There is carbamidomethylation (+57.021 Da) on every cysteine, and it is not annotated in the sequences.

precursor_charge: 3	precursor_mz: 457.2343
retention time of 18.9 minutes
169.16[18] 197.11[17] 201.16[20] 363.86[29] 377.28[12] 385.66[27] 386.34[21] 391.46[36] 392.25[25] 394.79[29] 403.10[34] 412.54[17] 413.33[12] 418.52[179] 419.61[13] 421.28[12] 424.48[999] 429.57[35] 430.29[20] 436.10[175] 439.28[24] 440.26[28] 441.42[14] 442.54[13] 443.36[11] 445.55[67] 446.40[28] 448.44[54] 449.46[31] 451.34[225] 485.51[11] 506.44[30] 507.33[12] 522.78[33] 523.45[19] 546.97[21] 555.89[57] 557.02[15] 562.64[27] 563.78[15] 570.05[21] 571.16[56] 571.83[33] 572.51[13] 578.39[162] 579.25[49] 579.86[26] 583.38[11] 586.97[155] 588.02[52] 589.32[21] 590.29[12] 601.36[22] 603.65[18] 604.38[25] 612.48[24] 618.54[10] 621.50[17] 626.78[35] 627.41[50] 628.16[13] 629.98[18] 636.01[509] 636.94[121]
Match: VPQM(ox)GDHTEVLK
Conf.: 0.99
PTMs: oxidation on M4; Molecular formula: C58H96N16O20S; Precursor mass error: +7.5 ppm; Backbone bonds with an ion: 3 of 11; Specificity: one end was not made by the enzyme; Order taken from the database: P2-D6, T8-K12
Peak assignments:
mz,ion
363.86,y6(2+)
424.48,y11(3+)
451.34,p-H2O(3+)
578.39,y10-H2O(2+)
589.32,y5
636.01,y11(2+)

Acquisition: Sample details: run type: standard; material: synthetic tryptic peptide pool. Mass spectrometer: Orbitrap Fusion ETD. Fragmentation method: CID. Fragments were measured at unit resolution, so match them within 0.5 m/z. No biological sample was used; the peptides were synthesised.